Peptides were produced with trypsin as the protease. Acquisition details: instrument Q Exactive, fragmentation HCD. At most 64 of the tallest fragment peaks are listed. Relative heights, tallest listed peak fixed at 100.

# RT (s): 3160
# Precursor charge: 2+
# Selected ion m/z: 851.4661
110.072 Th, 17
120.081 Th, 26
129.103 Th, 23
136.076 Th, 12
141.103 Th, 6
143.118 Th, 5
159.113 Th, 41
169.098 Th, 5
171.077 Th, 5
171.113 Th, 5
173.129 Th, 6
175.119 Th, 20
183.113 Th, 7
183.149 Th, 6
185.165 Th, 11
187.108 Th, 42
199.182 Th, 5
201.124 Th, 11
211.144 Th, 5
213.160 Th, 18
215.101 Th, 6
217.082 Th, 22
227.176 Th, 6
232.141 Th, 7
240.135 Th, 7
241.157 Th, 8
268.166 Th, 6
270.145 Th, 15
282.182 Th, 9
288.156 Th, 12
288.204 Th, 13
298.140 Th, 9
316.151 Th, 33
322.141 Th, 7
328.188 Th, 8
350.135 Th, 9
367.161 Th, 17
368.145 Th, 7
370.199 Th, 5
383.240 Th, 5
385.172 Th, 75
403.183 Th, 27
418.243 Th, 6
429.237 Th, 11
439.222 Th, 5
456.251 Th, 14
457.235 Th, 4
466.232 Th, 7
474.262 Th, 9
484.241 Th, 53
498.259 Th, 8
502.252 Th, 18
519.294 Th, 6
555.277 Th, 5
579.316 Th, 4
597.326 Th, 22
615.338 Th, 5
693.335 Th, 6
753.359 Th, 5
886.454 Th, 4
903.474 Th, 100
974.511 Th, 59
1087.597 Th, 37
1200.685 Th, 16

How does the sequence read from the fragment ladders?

Precursor neutral mass is 1700.918 Da (m/z 851.4661, charge state 2+).

y ions: C-terminus first, starting mass water plus a proton (19.018):
y1 175.119: +156.101 = R
y2 232.141: +57.022 = G
y4 418.243: +186.102 = a gap that fits S + V (order open)
y5 519.294: +101.051 = T
y ion 693.335: +174.041 = an open gap
y ion 903.474: +210.139 = a gap that fits L/I + P (order open)
y ion 974.511: +71.037 = A
y ion 1087.597: +113.086 = L/I
y ion 1200.685: +113.088 = L/I
Last y -> MH+ (whole peptide): 501.24 = an open gap

b ladder (N-terminus first), start = proton (1.007):
b2 187.108: +186.101 = a gap that fits S + V (order open)
b3 288.156: +101.048 = T
b4 403.183: +115.027 = D
b5 502.252: +99.069 = V
b6 615.338: +113.086 = L/I

These steps get as far as (186.101 Da)TDVLLA(210.139 Da)(174.041 Da)T(186.102 Da)GR, leaving the gaps open. Mass does not tell L from I, so L stands for either.

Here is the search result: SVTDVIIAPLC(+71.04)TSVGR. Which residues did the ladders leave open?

- SV: calculated 186.100, observed 186.101
- PL: calculated 210.137, observed 210.139
- C(+71.04): calculated 174.046, observed 174.041
- SV: calculated 186.100, observed 186.102
The whole peptide comes to 1700.913 Da, against 1700.918 measured.

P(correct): 0.90
Ion assignments:
175.119  y(1)
232.141  y(2)
418.243  y(4)
519.294  y(5)
693.335  y(6)
903.474  y(8)
974.511  y(9)
1087.597  y(10)
1200.685  y(11)
187.108  b(2)
288.156  b(3)
403.183  b(4)
502.252  b(5)
615.338  b(6)
886.454  y(8)-NH3
169.098  b(2)-H2O
270.145  b(3)-H2O
385.172  b(4)-H2O
484.241  b(5)-H2O
597.326  b(6)-H2O
159.113  a(2)
173.129  int VT-CO
183.113  int VT-H2O
183.149  int PL-CO
185.165  int VI-CO
199.182  int II-CO
201.124  int VT
211.144  int PL
213.160  int VI
217.082  int TD
227.176  int II
282.182  int IAP
298.140  int VTD-H2O
316.151  int VTD
328.188  int DVI
429.237  int TDVI